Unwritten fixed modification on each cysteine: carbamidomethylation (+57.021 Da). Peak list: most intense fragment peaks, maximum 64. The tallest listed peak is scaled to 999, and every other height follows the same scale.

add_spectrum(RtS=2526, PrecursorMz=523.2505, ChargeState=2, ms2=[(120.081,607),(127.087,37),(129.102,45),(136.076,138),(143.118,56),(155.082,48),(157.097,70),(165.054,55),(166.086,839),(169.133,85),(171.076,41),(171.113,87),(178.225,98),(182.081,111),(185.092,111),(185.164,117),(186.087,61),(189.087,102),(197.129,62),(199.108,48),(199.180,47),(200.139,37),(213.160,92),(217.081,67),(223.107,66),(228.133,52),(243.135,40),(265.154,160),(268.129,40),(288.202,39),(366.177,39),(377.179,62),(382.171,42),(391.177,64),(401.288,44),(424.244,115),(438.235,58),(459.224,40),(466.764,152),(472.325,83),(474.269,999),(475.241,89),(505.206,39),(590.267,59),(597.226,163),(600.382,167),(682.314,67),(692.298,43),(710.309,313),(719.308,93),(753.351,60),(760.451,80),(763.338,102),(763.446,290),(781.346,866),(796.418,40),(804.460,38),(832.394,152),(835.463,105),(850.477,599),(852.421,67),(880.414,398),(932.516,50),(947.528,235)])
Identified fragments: 166.086: y1+, 265.154: y2+, 217.081: b2+, 597.226: b5+, 710.309: b6+, 781.346: b7+, 391.177: b7++, 880.414: b8+, 692.298: b6-H2O+, 763.338: b7-H2O+, 382.171: b7-H2O++, 189.087: a2+, 682.314: a6+, 753.351: a7+, 852.421: a8+, 143.118: AV-CO internal, 171.113: AV internal, 366.177: DHL internal, 120.081: imm(F)
Assignment: DTQDHLAVF
Confidence: confident, 98%
Mods: none | Molecular formula: C46H68N12O16 | Intensity explained: 45% | Cleavages seen: 5 of 8 | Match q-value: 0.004 | Measured neutral mass: 1044.486 Da | Termini: one end was not made by the enzyme | Order taken from the database: D1-T2, Q3-H5

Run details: organism=Homo sapiens. The digestion used trypsin. Precursors were fragmented using HCD; instrument: Orbitrap Fusion Lumos.